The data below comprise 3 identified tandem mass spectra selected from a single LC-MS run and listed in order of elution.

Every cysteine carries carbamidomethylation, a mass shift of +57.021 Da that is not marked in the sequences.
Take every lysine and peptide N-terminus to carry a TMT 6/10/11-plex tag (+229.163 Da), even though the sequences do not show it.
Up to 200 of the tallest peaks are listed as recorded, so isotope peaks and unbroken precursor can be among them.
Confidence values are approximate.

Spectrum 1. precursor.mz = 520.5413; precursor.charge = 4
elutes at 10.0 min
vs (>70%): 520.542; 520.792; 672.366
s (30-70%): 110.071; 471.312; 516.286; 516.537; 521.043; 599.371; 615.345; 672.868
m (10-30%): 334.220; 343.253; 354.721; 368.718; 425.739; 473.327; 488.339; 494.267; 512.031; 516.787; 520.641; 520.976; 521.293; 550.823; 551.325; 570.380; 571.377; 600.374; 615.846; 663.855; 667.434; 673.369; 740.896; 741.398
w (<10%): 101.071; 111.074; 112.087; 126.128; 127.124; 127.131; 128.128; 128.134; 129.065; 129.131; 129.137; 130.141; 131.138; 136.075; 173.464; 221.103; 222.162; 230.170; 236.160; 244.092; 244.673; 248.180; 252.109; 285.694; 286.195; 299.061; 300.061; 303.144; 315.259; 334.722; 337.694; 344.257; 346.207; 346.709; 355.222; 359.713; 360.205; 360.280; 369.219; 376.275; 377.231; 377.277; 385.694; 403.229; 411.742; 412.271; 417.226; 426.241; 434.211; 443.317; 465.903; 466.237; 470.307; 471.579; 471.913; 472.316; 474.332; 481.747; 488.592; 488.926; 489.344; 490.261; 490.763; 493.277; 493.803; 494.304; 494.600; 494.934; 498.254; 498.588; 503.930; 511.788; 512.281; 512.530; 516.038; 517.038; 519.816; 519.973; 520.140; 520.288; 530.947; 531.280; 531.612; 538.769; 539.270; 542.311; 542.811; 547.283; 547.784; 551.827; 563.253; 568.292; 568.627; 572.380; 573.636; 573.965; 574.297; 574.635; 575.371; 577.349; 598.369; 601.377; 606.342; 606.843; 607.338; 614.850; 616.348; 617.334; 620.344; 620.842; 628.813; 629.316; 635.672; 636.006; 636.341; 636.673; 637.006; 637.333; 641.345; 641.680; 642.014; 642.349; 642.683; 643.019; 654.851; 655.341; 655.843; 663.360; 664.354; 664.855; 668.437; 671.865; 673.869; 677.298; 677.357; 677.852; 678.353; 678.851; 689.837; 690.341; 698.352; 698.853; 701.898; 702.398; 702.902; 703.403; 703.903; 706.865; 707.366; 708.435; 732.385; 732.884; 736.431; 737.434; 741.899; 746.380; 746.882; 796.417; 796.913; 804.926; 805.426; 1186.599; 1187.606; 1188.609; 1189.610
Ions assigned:
| m/z | ion |
|---|---|
| 376.275 | y1 |
| 473.327 | y2 |
| 570.380 | y3 |
| 285.694 | y3 2+ |
| 667.434 | y4 |
| 334.220 | y4 2+ |
| 412.271 | y5 2+ |
| 493.803 | y6 2+ |
| 550.823 | y7 2+ |
| 615.345 | y8 2+ |
| 672.366 | y9 2+ |
| 740.896 | y10 2+ |
| 494.267 | y10 3+ |
| 804.926 | y11 2+ |
| 343.253 | b1 |
| 471.312 | b2 |
| 599.371 | b3 |
| 736.431 | b4 |
| 368.718 | b4 2+ |
| 425.739 | b5 2+ |
| 490.261 | b6 2+ |
| 547.283 | b7 2+ |
| 628.813 | b8 2+ |
| 706.865 | b9 2+ |
| 471.579 | b9 3+ |
| 503.930 | b10 3+ |
| 542.311 | y7-NH3 2+ |
| 606.342 | y8-H2O 2+ |
| 663.360 | y9-H2O 2+ |
| 663.855 | y9-NH3 2+ |
| 732.385 | y10-NH3 2+ |
| 796.417 | y11-NH3 2+ |
| 359.713 | b4-H2O 2+ |
| 360.205 | b4-NH3 2+ |
| 417.226 | b5-NH3 2+ |
| 481.747 | b6-NH3 2+ |
| 538.769 | b7-NH3 2+ |
| 698.352 | b9-NH3 2+ |
| 746.380 | b10-H2O 2+ |
| 315.259 | a1 |
| 443.317 | a2 |
| 571.377 | a3 |
| 708.435 | a4 |
| 516.038 | parent-H2O 4+ |
| 516.286 | parent-NH3 4+ |
| 520.542 | parent 4+ |
| 244.092 | NE internal |
| 252.109 | HN internal |
| 434.211 | NYR internal |
| 563.253 | ENYR internal |
| 101.071 | imm. Q |
| 110.071 | imm. H |
| 112.087 | imm. R-NH3 |
| 136.075 | imm. Y |
| 230.170 | cleaved tag |
| 126.128 | tag reporter |
| 127.124 | tag reporter |
| 127.131 | tag reporter |
| 128.128 | tag reporter |
| 128.134 | tag reporter |
| 129.131 | tag reporter |
| 129.137 | tag reporter |
| 130.141 | tag reporter |
| 131.138 | tag reporter |
| 111.074 | imm. H 13C |
| 286.195 | y3 2+ 13C |
| 334.722 | y4 2+ 13C |
| 344.257 | b1 13C |
| 369.219 | b4 2+ 13C |
| 377.277 | y1 13C |
| 426.241 | b5 2+ 13C |
| 471.913 | b9 3+ 13C |
| 472.316 | b2 13C |
| 474.332 | y2 13C |
| 490.763 | b6 2+ 13C |
| 494.304 | y6 2+ 13C |
| 494.600 | y10 3+ 13C |
| 494.934 | y10 3+ 13C2 |
| 516.537 | parent-NH3 4+ 13C |
| 516.787 | parent-NH3 4+ 13C2 |
| 517.038 | parent-NH3 4+ 13C3 |
| 520.792 | parent 4+ 13C |
| 521.043 | parent 4+ 13C2 |
| 521.293 | parent 4+ 13C3 |
| 539.270 | b7-NH3 2+ 13C |
| 542.811 | y7-NH3 2+ 13C |
| 547.784 | b7 2+ 13C |
| 551.325 | y7 2+ 13C |
| 551.827 | y7 2+ 13C2 |
| 572.380 | a3 13C |
| 600.374 | b3 13C |
| 601.377 | b3 13C2 |
| 606.843 | y8-H2O 2+ 13C |
| 615.846 | y8 2+ 13C |
| 616.348 | y8 2+ 13C2 |
| 629.316 | b8 2+ 13C |
| 664.354 | y9-NH3 2+ 13C |
| 664.855 | y9-NH3 2+ 13C2 |
| 668.437 | y4 13C |
| 672.868 | y9 2+ 13C |
| 673.369 | y9 2+ 13C2 |
| 673.869 | y9 2+ 13C3 |
| 698.853 | b9-NH3 2+ 13C |
| 707.366 | b9 2+ 13C |
| 732.884 | y10-NH3 2+ 13C |
| 737.434 | b4 13C |
| 741.398 | y10 2+ 13C |
| 741.899 | y10 2+ 13C2 |
| 746.882 | b10-H2O 2+ 13C |
| 796.913 | y11-NH3 2+ 13C |
| 805.426 | y11 2+ 13C |
Plausible peptides:
1. LQQHNENYRPPPK [very high]

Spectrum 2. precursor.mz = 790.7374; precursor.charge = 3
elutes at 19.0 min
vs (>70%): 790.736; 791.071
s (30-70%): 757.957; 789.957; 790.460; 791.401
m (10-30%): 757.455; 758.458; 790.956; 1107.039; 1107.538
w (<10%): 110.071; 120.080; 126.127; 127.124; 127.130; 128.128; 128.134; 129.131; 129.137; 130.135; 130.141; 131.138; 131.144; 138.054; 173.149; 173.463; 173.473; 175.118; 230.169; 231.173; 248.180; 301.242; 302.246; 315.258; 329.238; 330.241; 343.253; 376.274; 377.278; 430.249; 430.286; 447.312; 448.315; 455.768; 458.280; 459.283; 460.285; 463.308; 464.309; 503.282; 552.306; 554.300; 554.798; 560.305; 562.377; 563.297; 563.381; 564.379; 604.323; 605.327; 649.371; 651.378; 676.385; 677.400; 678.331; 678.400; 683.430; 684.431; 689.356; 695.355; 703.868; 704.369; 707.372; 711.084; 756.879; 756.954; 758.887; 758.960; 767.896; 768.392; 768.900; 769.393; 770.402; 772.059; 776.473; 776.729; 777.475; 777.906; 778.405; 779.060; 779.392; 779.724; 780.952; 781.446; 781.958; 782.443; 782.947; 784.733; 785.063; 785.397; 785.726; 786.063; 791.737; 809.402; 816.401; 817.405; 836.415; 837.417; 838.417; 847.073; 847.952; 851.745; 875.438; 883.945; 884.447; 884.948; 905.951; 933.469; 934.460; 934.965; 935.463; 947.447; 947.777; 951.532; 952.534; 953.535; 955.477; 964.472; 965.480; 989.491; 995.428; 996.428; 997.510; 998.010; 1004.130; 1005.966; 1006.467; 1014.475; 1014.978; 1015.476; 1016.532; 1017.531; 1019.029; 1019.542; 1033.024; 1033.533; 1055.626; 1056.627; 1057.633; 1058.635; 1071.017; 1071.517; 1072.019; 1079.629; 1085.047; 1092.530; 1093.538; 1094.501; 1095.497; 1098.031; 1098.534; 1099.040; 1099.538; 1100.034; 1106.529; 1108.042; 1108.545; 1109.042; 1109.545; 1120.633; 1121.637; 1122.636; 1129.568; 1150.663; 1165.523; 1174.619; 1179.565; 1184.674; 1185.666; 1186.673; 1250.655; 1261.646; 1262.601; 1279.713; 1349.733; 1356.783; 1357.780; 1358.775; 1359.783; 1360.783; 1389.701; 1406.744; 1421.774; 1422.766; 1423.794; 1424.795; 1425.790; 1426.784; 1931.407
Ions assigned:
| m/z | ion |
|---|---|
| 175.118 | y1 |
| 604.323 | y5 |
| 816.401 | y7 |
| 703.868 | y12 2+ |
| 767.896 | y13 2+ |
| 905.951 | y15 2+ |
| 934.460 | y16 2+ |
| 1014.475 | y17 2+ |
| 343.253 | b1 |
| 503.282 | b2 |
| 560.305 | b3 |
| 707.372 | b4 |
| 836.415 | b5 |
| 964.472 | b6 |
| 1174.619 | b8 |
| 1261.646 | b9 |
| 777.906 | b11 2+ |
| 883.945 | b13 2+ |
| 933.469 | b14 2+ |
| 997.510 | b15 2+ |
| 1033.024 | b16 2+ |
| 955.477 | y8-NH3 |
| 1092.530 | y9-NH3 |
| 1179.565 | y10-NH3 |
| 1389.701 | y12-NH3 |
| 695.355 | y12-NH3 2+ |
| 758.887 | y13-H2O 2+ |
| 1005.966 | y17-NH3 2+ |
| 689.356 | b4-H2O |
| 947.447 | b6-NH3 |
| 875.438 | b13-NH3 2+ |
| 315.258 | a1 |
| 784.733 | parent-H2O 3+ |
| 785.063 | parent-NH3 3+ |
| 790.736 | parent 3+ |
| 110.071 | imm. H |
| 120.080 | imm. F |
| 230.169 | cleaved tag |
| 126.127 | tag reporter |
| 127.124 | tag reporter |
| 127.130 | tag reporter |
| 128.128 | tag reporter |
| 128.134 | tag reporter |
| 129.131 | tag reporter |
| 129.137 | tag reporter |
| 130.135 | tag reporter |
| 130.141 | tag reporter |
| 131.138 | tag reporter |
| 131.144 | tag reporter |
| 231.173 | cleaved tag 13C |
| 605.327 | y5 13C |
| 704.369 | y12 2+ 13C |
| 768.392 | y13 2+ 13C |
| 768.900 | y13 2+ 13C2 |
| 778.405 | b11 2+ 13C |
| 785.397 | parent-NH3 3+ 13C |
| 785.726 | parent-NH3 3+ 13C2 |
| 786.063 | parent-NH3 3+ 13C3 |
| 791.071 | parent 3+ 13C |
| 791.401 | parent 3+ 13C2 |
| 791.737 | parent 3+ 13C3 |
| 817.405 | y7 13C |
| 837.417 | b5 13C |
| 838.417 | b5 13C2 |
| 884.447 | b13 2+ 13C |
| 884.948 | b13 2+ 13C2 |
| 934.965 | y16 2+ 13C |
| 935.463 | y16 2+ 13C2 |
| 965.480 | b6 13C |
| 998.010 | b15 2+ 13C |
| 1006.467 | y17-NH3 2+ 13C |
| 1014.978 | y17 2+ 13C |
| 1015.476 | y17 2+ 13C2 |
| 1033.533 | b16 2+ 13C |
| 1093.538 | y9-NH3 13C |
Plausible peptides:
1. ICGFEQPLSHRPDVQAMR [very high]

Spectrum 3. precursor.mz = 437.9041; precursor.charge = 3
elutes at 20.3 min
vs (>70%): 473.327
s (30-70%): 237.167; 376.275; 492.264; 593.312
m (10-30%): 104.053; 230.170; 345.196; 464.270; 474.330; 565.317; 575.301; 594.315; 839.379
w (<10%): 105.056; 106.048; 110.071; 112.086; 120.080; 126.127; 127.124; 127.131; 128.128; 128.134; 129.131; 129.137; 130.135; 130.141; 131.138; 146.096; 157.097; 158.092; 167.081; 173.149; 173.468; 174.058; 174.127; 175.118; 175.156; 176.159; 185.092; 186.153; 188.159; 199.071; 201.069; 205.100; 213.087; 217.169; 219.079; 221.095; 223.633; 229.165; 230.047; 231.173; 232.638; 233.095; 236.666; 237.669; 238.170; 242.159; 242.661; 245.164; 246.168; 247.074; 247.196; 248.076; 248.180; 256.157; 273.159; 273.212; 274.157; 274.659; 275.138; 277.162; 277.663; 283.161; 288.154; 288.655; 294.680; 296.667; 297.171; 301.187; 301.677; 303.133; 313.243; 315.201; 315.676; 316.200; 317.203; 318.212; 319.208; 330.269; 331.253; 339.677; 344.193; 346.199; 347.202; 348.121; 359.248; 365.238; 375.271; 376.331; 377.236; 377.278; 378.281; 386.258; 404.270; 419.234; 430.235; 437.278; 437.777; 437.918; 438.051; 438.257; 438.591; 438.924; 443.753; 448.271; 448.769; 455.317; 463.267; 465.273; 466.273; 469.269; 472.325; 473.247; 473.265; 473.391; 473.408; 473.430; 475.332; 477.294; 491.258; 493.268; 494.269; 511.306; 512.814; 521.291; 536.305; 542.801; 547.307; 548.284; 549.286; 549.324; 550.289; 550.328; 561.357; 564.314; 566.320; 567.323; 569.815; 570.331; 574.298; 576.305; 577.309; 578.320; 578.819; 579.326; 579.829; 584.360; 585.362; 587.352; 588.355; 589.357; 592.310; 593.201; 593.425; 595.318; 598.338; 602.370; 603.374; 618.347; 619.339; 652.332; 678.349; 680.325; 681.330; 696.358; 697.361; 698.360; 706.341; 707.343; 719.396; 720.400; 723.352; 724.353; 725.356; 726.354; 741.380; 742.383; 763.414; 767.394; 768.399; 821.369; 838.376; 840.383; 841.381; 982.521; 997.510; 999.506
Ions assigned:
| m/z | ion |
|---|---|
| 376.275 | y1 |
| 473.327 | y2 |
| 237.167 | y2 2+ |
| 588.355 | y3 |
| 294.680 | y3 2+ |
| 719.396 | y4 |
| 345.196 | b1 |
| 492.264 | b2 |
| 593.312 | b3 |
| 724.353 | b4 |
| 839.379 | b5 |
| 359.248 | y1-NH3 |
| 455.317 | y2-H2O |
| 575.301 | b3-H2O |
| 706.341 | b4-H2O |
| 821.369 | b5-H2O |
| 464.270 | a2 |
| 565.317 | a3 |
| 696.358 | a4 |
| 185.092 | DP-CO internal |
| 205.100 | TM-CO internal |
| 213.087 | DP internal |
| 219.079 | MD-CO internal |
| 233.095 | TM internal |
| 247.074 | MD internal |
| 348.121 | TMD internal |
| 104.053 | imm. M |
| 120.080 | imm. F |
| 230.170 | cleaved tag |
| 126.127 | tag reporter |
| 127.124 | tag reporter |
| 127.131 | tag reporter |
| 128.128 | tag reporter |
| 128.134 | tag reporter |
| 129.131 | tag reporter |
| 129.137 | tag reporter |
| 130.135 | tag reporter |
| 130.141 | tag reporter |
| 131.138 | tag reporter |
| 105.056 | imm. M 13C |
| 231.173 | cleaved tag 13C |
| 237.669 | y2 2+ 13C |
| 238.170 | y2 2+ 13C2 |
| 248.076 | MD internal 13C |
| 346.199 | b1 13C |
| 347.202 | b1 13C2 |
| 377.278 | y1 13C |
| 378.281 | y1 13C2 |
| 465.273 | a2 13C |
| 466.273 | a2 13C2 |
| 493.268 | b2 13C |
| 494.269 | b2 13C2 |
| 566.320 | a3 13C |
| 567.323 | a3 13C2 |
| 576.305 | b3-H2O 13C |
| 577.309 | b3-H2O 13C2 |
| 589.357 | y3 13C |
| 594.315 | b3 13C |
| 595.318 | b3 13C2 |
| 697.361 | a4 13C |
| 698.360 | a4 13C2 |
| 707.343 | b4-H2O 13C |
| 720.400 | y4 13C |
| 725.356 | b4 13C |
| 726.354 | b4 13C2 |
| 840.383 | b5 13C |
| 841.381 | b5 13C2 |
Plausible peptides:
1. DFTMDPK [very high]

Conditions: The sample was prepared from Thermochaetoides thermophila. Conditions of this sample: strain: CGMCC 3.17990; material: mycelium; medium: CCM medium; time: 3 days growth; temperature: 30, 50 and 55 °C mixed in one TMT set; fraction: 14. The protease used was trypsin. Peptides were fragmented with HCD and the spectra were recorded on Q Exactive Plus.